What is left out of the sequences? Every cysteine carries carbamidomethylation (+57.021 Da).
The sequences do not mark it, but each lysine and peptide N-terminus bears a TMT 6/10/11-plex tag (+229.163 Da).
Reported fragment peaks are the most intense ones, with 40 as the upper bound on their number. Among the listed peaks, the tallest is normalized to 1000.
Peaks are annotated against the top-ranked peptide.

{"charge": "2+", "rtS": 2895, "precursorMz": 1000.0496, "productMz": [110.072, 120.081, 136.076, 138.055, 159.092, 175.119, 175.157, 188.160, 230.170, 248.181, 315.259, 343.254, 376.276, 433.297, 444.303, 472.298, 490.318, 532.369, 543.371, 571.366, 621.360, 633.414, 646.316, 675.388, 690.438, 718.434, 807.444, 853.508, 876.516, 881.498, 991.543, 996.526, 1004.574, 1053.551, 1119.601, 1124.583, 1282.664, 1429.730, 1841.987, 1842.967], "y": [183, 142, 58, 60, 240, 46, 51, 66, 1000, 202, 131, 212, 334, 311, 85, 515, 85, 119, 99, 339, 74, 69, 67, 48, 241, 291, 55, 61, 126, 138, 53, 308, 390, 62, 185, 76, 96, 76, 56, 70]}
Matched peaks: y1 +K (376.276); y2 +G (433.297); y3 +V (532.369); y4 +T (633.414); y5 +G (690.438); y6 +W (876.516); y8 +GA (1004.574); b1 +L (343.254); b2 +E (472.298); b3 +V (571.366); b4 +F (718.434); b5 +Y (881.498); a1 (315.259); a2 (444.303); a3 (543.371); a5 (853.508); precursor-NH3²⁺ (991.543); F immonium (120.081); Y immonium (136.076); W immonium (159.092); tag ion (230.170)
Candidate: LEVFYNGAWGTVGK
Conf.: 0.90
Runners-up: none found
Modified residues: only the fixed ones
Molecular formula: C89[13C]8H145N19[15N]2O24
Theoretical neutral mass: 1998.0980 Da
Mass error: -6.7 ppm
Bond coverage: 12 of 13
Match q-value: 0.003
Protein: Scavenger receptor cysteine-rich type 1 protein M130 (CD163, Q86VB7)

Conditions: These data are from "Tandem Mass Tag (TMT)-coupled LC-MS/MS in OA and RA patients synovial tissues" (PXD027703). Sample from Homo sapiens. Synovial tissue lysed in SDT buffer (SDS, Tris, DTT), trypsin digestion, TMT labelling, high pH reversed-phase fractionation into fractions, LC-MS/MS on Q Exactive. Recorded for this sample: run type: fraction series; material: synovial tissue; mixed groups: rheumatoid arthritis pools and osteoarthritis pools; extract: high pH reversed-phase peptide fraction. Proteins were digested with trypsin. Fragment spectra were generated by HCD and measured on Q Exactive.